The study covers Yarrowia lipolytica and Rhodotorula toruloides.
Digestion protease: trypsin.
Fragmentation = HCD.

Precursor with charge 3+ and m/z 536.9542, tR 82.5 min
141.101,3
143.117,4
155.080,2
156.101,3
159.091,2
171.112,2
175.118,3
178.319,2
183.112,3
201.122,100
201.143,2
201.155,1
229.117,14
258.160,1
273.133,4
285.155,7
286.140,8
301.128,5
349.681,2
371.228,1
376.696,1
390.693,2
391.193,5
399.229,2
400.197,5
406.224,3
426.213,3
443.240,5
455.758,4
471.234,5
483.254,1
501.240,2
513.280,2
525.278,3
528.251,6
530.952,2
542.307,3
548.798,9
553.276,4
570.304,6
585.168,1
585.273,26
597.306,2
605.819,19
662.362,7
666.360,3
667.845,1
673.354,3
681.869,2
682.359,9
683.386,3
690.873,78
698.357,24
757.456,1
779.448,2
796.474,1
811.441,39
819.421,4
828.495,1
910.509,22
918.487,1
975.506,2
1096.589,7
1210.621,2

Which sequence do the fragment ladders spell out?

The neutral mass is 1607.841 Da for the 3+ precursor at m/z 536.9542.

Here is the y series, read from the C-terminus and starting from water plus a proton (19.018):
y1 175.118: +156.100 = R
y3 391.193: +216.075 = a gap that fits D + T, or E + S (order open)
y4 528.251: +137.058 = H
y5 585.273: +57.022 = G
y6 698.357: +113.084 = L/I
y7 811.441: +113.084 = L/I
y8 910.509: +99.068 = V
y9 1096.589: +186.080 = W
y10 1210.621: +114.032 = N
Last y ion to MH+: 398.23 = a gap, left open

For the b series, read from the N-terminus and start from a proton (1.007):
b2 229.117: +228.110 = a gap that fits D + L/I, or E + V, or M + P (order open)
b3 286.140: +57.023 = G

Between the cleavages of b 286.140 and y 1210.621, by the precursor mass: 113.09 = L/I

Putting the steps together: [228.110]GLNWVLLGH[216.075]R. This is not a full sequence. Read L as L or I.

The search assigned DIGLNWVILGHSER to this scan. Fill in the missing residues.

Gap 228.110 -> DI (228.111)
Gap 216.075 -> SE (216.075)
Its calculated mass is 1607.842 Da, and the precursor gives 1607.841.

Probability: 99%
What each peak is:
175.118 → y1
391.193 → y3
528.251 → y4
585.273 → y5
698.357 → y6
349.681 → y6²⁺
811.441 → y7
406.224 → y7²⁺
910.509 → y8
455.758 → y8²⁺
1096.589 → y9
548.798 → y9²⁺
1210.621 → y10
605.819 → y10²⁺
662.362 → y11²⁺
690.873 → y12²⁺
229.117 → b2
286.140 → b3
597.306 → y10-NH3²⁺
681.869 → y12-H2O²⁺
682.359 → y12-NH3²⁺
201.122 → a2
530.952 → precursor-H2O³⁺
143.117 → internal IG-CO
171.112 → internal IG
273.133 → internal NW-CO
285.155 → internal GLN
301.128 → internal NW
400.197 → internal NWV
471.234 → internal GLNW
513.280 → internal LNWV
159.091 → imm(W)